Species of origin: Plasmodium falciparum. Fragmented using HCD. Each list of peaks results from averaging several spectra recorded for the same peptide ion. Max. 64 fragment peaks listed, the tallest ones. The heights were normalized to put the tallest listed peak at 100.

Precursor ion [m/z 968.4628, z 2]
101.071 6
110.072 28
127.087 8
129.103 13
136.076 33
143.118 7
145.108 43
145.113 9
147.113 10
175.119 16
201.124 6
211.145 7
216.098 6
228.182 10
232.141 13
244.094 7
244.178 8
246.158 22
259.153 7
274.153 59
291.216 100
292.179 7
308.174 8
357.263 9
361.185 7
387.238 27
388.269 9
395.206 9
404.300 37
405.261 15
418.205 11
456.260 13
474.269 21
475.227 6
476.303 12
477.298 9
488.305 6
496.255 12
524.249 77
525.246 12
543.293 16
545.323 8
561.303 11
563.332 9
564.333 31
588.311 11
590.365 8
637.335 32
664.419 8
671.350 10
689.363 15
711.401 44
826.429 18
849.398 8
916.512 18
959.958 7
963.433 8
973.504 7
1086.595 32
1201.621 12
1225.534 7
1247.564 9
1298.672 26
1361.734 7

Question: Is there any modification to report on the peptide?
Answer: Yes, it bears an iTRAQ 4-plex tag on the N-terminus, carbamidomethylation on C6, carbamidomethylation on C11 and an iTRAQ 4-plex tag on K13.

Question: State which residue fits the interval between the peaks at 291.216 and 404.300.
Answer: Observed difference: 113.084. Matching residue: leucine or isoleucine (L/I). Residue mass: 113.084.

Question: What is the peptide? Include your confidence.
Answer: [iTRAQ4plex]-EISSQC[Carbamidomethyl]NFDFC[Carbamidomethyl]IK[iTRAQ4plex] (99%)

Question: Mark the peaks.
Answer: 291.216 is y1; 404.300 is y2; 564.333 is y3; 711.401 is y4; 826.429 is y5; 973.504 is y6; 1247.564 is y8; 274.153 is b1; 387.238 is b2; 474.269 is b3; 561.303 is b4; 689.363 is b5; 849.398 is b6; 963.433 is b7; 1225.534 is b9; 456.260 is b3-H2O; 543.293 is b4-H2O; 671.350 is b5-H2O; 246.158 is a1; 959.958 is parent-NH3 2+; 201.124 is internal-IS; 216.098 is internal-SQ; 101.071 is imm. Q; 145.108 is tag ion

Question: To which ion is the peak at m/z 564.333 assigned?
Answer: For m/z 564.333, the assignment is y3: the last 3 residues (CIK), charge 1+.

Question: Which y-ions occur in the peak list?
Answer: y1, y2, y3, y4, y5, y6 and y8.